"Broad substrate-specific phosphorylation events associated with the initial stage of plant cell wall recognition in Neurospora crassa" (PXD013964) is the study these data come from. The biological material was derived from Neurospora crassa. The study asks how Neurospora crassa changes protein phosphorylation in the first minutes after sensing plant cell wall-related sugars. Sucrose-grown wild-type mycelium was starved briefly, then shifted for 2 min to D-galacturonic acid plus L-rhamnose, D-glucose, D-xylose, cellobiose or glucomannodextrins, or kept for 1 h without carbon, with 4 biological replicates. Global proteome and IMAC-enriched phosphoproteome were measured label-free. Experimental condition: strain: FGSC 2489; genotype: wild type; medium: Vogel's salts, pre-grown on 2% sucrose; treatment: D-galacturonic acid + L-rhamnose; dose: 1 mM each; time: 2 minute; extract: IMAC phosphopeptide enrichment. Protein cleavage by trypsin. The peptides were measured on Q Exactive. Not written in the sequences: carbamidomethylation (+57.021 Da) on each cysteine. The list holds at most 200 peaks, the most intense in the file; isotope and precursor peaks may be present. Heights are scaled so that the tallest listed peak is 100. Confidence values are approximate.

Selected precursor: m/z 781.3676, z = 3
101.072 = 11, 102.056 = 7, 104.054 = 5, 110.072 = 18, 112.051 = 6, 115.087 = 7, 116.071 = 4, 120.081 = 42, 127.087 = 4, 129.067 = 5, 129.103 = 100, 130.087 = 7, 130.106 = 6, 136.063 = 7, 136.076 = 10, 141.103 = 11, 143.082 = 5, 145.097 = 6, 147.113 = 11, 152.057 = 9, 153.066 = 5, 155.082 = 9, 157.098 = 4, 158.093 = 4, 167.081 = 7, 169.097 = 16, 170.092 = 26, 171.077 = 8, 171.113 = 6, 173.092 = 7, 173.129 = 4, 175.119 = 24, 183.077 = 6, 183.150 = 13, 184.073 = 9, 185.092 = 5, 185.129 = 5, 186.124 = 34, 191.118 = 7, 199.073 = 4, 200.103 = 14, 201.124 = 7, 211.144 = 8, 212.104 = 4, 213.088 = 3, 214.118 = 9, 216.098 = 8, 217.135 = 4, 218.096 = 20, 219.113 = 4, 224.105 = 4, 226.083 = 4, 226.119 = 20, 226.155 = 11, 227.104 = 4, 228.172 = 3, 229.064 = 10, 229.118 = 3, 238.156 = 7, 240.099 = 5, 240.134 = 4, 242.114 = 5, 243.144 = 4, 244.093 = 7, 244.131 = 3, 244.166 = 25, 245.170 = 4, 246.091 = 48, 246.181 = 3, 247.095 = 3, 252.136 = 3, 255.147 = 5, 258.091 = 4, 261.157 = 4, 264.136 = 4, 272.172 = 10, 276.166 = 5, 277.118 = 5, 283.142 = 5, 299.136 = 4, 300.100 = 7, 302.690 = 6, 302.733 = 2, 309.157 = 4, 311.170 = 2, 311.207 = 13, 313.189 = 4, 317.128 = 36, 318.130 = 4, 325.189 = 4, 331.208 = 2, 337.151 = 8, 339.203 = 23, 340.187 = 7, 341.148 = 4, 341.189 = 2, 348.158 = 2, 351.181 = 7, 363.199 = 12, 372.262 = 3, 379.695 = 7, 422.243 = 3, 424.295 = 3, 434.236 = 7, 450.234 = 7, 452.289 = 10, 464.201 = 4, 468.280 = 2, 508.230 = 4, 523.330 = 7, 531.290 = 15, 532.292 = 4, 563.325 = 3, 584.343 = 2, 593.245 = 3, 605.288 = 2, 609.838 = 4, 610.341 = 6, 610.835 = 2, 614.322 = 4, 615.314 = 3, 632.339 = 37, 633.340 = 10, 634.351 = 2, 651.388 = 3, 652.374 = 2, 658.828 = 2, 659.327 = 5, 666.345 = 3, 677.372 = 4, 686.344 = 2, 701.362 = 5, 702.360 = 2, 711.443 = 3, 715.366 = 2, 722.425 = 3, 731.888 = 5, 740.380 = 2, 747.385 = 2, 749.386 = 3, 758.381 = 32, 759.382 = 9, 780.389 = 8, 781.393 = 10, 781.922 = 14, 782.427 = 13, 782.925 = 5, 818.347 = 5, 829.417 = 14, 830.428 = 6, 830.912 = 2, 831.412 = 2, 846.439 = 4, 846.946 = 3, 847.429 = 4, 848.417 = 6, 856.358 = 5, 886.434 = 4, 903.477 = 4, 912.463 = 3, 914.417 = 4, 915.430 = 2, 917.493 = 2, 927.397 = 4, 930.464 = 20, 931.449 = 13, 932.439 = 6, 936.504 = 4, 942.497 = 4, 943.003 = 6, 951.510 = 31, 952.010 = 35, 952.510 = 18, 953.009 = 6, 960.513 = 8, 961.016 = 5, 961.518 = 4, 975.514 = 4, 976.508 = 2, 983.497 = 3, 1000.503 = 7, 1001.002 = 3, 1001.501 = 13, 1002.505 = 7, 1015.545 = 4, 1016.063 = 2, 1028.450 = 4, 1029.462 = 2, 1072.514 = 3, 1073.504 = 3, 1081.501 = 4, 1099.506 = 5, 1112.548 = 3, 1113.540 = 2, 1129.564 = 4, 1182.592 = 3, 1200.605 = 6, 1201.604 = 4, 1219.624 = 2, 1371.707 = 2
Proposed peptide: NMAFEPAGLIAQATAGS(ph)PTASTR
Confidence: almost certain
Mods: phosphorylation on S17
Monoisotopic mass: 2341.0774 Da
Matched intensity: 34%
Cleavages seen: 13 of 22
Species: Neurospora crassa
Interpreted peaks: 101.072 is imm(Q) | 102.056 is imm(E) | 104.054 is imm(M) | 120.081 is imm(F) | 158.093 is y1-NH3 | 175.119 is y1 | 218.096 is a2 | 226.119 is int PAG | 229.064 is b2-NH3 | 244.131 is int ATA | 246.091 is b2 | 247.095 is b2 13C | 276.166 is y2 | 300.100 is b3-NH3 | 313.189 is int IAQ | 317.128 is b3 | 318.130 is b3 13C | 339.203 is int PAGL | 348.158 is int AFE | 351.181 is y7-H3PO4^2 | 363.199 is y3 | 379.695 is y8-H3PO4^2 | 434.236 is y4 | 452.289 is int PAGLI | 464.201 is b4 | 593.245 is b5 | 614.322 is y6-H2O | 615.314 is y6-NH3 | 632.339 is y6 | 633.340 is y6 13C | 701.362 is y7-H3PO4 | 702.360 is y7-H3PO4 13C | 758.381 is y8-H3PO4 | 759.382 is y8-H3PO4 13C | 818.347 is b8 | 829.417 is y9-H3PO4 | 830.428 is y9-H3PO4 13C | 856.358 is y8 | 914.417 is b9-NH3 | 927.397 is y9 | 930.464 is y10-H3PO4 | 1001.501 is y11-H3PO4 | 1002.505 is y11-H3PO4 13C | 1028.450 is y10 | 1029.462 is y10 13C | 1129.564 is y12-H3PO4 | 1200.605 is y13-H3PO4 | 1201.604 is y13-H3PO4 13C